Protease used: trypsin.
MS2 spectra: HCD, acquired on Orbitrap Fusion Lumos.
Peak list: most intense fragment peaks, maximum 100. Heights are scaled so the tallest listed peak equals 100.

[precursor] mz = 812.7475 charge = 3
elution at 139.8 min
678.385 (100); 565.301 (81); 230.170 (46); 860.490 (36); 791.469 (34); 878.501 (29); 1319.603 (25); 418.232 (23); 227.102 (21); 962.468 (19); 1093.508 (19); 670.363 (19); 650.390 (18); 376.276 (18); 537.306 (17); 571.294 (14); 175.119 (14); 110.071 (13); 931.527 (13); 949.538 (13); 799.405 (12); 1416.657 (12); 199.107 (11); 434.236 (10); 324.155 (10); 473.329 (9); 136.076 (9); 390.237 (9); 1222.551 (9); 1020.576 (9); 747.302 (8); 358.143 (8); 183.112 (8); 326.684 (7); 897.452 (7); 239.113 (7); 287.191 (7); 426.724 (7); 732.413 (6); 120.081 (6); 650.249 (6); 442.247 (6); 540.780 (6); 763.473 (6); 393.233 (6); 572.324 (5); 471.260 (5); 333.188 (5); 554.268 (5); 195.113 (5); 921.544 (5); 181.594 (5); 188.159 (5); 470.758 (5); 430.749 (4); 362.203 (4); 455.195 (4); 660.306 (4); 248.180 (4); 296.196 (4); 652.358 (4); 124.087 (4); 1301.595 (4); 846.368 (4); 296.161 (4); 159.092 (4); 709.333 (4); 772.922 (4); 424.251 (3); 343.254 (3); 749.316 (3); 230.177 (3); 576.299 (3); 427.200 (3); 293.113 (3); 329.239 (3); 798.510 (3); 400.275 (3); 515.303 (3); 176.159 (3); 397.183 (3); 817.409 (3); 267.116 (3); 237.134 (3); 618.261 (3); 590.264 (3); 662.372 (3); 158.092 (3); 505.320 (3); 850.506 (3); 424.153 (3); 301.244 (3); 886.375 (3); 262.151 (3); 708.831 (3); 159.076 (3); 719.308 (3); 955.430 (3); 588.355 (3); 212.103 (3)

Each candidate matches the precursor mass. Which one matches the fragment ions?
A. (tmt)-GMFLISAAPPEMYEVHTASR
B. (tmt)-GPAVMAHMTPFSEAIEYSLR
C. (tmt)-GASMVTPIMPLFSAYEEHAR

Result: A, (tmt)-GMFLISAAPPEMYEVHTASR.

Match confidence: very high
Marked peaks: immonium H = 110.071 | immonium F = 120.081 | immonium Y = 136.076 | y1-NH3 = 158.092 | int(SA) = 159.076 | y1 = 175.119 | int(PP) = 195.113 | int(PE-CO) = 199.107 | int(PE) = 227.102 | whole tag = 230.170 | int(VH) = 237.134 | int(HT) = 239.113 | y2 = 262.151 | b1 = 287.191 | int(YE) = 293.113 | int(PPE) = 324.155 | y3 = 333.188 | int(PEM) = 358.143 | a2 = 390.237 | int(HTAS) = 397.183 | b2 = 418.232 | int(EMY) = 424.153 | y4 = 434.236 | int(PPEM) = 455.195 | a3 = 537.306 | y5-NH3 = 554.268 | b3 = 565.301 | y5 = 571.294 | int(PPEMY) = 618.261 | int(PEMYE) = 650.249 | a4 = 650.390 | y6-H2O = 652.358 | y11^2+ = 660.306 | y6 = 670.363 | b4 = 678.385 | y12^2+ = 708.831 | y12^2+ isotope = 709.333 | int(PPEMYE) = 747.302 | int(PEMYEV) = 749.316 | a5 = 763.473 | b5 = 791.469 | y7 = 799.405 | a6 = 850.506 | b6-H2O = 860.490 | b6 = 878.501 | a7 = 921.544 | b7-H2O = 931.527 | b7 = 949.538 | y8 = 962.468 | b8 = 1020.576 | y9 = 1093.508 | y10 = 1222.551 | y11-H2O = 1301.595 | y11 = 1319.603 | y12 = 1416.657